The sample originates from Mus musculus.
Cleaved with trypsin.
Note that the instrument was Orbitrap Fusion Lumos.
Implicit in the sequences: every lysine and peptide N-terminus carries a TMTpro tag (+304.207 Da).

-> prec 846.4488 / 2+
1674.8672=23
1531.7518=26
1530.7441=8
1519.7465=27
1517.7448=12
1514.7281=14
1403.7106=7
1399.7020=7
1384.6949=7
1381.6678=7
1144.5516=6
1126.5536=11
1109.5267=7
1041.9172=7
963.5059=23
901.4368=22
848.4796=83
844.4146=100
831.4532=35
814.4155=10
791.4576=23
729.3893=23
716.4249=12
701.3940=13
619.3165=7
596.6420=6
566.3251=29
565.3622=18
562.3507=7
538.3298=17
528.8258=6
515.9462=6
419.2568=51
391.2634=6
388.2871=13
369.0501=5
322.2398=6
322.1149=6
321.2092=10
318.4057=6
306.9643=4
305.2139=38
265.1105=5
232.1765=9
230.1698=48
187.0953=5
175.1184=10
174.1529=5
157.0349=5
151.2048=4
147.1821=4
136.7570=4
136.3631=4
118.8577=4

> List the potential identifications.
NFYDGPEKN
Posterior probability: 99%
Lower-ranked matches: none close

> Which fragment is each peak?
y2 +KN (565.36), y4 +PE (791.46), y5 +G (848.48), y6 +D (963.51), b1 +N (419.26), b2 +F (566.33), b3 +Y (729.39), b4 +D (844.41), b5 +G (901.44), y5-NH3 (831.45), b7-H2O (1109.53), a1 (391.26), a2 (538.33), a3 (701.39), internal-EK (562.35), internal-GPEK (716.42), whole tag (305.21)